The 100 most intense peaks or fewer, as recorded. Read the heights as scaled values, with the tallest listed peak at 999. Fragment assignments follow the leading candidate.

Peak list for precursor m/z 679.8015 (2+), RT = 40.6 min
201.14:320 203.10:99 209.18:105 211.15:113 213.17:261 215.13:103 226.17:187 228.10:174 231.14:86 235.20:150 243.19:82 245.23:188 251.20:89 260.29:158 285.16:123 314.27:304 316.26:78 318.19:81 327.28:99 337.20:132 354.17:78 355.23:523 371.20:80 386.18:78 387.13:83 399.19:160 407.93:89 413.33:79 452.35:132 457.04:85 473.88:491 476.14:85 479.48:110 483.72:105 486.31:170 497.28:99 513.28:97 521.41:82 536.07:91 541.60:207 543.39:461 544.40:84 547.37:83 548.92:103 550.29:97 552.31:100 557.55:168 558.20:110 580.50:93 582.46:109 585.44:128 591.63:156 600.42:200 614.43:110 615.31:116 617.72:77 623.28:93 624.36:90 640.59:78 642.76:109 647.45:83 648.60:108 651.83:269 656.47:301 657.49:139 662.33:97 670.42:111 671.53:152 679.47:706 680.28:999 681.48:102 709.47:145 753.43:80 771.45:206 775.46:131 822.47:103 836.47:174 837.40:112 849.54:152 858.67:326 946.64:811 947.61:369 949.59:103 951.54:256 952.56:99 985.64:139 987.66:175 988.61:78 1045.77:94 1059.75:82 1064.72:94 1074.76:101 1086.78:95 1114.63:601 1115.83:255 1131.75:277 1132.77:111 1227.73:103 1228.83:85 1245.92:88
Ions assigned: 213.17: y2 +GH; 399.19: y3 +W; 486.31: y4 +S; 543.39: y5 +G; 656.47: y6 +I; 771.45: y7 +D; 858.67: y8 +S; 987.66: y9 +E; 1074.76: y10 +S; 1131.75: y11 +G; 228.10: b2 +LN; 285.16: b3 +G; 211.15: b2-NH3; 355.23: b4-NH3; 544.40: y5 isotope; 657.49: y6 isotope; 988.61: y9 isotope; 1132.77: y11 isotope
Proposed peptide: LNGSESDIGSWGH
Match confidence: 0.99
Modifications: none | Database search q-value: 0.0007 | Termini: one end was not made by the enzyme

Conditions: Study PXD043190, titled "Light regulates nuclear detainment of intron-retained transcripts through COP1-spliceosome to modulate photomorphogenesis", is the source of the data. The origin of the sample is Arabidopsis thaliana. Digest: trypsin. These are HCD spectra acquired on Orbitrap Fusion. Fragment tolerance: 0.5 m/z.